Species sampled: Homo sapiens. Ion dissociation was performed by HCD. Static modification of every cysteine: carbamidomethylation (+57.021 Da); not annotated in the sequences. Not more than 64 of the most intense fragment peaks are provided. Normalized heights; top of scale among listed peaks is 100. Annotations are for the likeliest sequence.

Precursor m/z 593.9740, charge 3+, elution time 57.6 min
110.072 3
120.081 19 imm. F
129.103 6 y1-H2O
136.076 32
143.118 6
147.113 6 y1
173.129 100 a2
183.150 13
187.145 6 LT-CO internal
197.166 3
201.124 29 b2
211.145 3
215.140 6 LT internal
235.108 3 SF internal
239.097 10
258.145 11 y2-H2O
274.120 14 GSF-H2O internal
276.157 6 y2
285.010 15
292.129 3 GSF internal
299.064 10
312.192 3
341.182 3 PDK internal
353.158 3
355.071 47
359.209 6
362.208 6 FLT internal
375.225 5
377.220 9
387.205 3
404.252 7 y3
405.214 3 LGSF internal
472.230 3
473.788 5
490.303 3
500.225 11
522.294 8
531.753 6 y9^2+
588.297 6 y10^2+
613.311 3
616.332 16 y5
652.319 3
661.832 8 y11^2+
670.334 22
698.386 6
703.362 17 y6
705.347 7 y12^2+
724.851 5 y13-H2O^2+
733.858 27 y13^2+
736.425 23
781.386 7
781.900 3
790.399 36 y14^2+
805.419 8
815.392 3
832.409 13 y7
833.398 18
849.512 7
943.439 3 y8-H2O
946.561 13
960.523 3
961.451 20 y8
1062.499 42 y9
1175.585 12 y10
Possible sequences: {"SLLGSFLTEESPDKEK": "99%"}
Mods: none; Intensity explained: 58%; Source protein: Rho guanine nucleotide exchange factor 35 (ARHGEF35, A5YM69); Residues: 464-479; Measured neutral mass: 1778.900 Da